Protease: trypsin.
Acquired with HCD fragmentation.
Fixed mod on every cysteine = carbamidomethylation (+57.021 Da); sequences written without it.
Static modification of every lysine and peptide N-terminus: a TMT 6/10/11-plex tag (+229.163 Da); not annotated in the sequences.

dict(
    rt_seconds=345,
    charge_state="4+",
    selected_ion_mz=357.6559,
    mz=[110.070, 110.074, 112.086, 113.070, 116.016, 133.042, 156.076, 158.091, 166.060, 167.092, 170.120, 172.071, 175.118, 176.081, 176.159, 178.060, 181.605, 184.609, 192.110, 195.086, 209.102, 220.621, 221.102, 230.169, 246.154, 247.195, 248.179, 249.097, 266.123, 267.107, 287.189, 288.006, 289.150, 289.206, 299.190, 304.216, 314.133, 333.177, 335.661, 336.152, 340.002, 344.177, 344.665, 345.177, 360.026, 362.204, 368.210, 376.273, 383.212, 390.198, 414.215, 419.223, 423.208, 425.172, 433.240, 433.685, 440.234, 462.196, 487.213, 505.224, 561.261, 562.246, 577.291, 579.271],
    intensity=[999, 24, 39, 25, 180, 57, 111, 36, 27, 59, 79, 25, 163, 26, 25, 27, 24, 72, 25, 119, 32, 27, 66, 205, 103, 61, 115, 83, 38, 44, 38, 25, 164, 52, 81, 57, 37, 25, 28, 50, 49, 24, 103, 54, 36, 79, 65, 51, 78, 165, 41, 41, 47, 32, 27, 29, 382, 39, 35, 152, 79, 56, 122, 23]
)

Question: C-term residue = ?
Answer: R (arginine).

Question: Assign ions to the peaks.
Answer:
ion	m/z
y1 +R	175.118
y2 +A	246.154
y3 +H	383.212
y3++	192.110
y4 +G	440.234
y4++	220.621
y5 +H	577.291
y5++	289.150
y7++ +CE	433.685
y8++ +G	462.196
b1 +C	390.198
b2 +D	505.224
b3 +G	562.246
y1-NH3	158.091
y4-NH3	423.208
y6-H2O++	344.665
y7-NH3++	425.172
b2-H2O	487.213
a1	362.204
internal HG-CO	167.092
internal HG	195.086
internal HA	209.102
internal EH-H2O	249.097
internal GHA	266.123
internal EH	267.107
imm(H)	110.070
imm(R-NH3)	112.086
imm(C(cam))	133.042
intact tag	230.169

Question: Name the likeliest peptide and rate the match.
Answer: CDGCEHGHAR
Match confidence: 99%

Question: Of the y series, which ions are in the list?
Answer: y1, y2, y3, y4, y5, y7 and y8.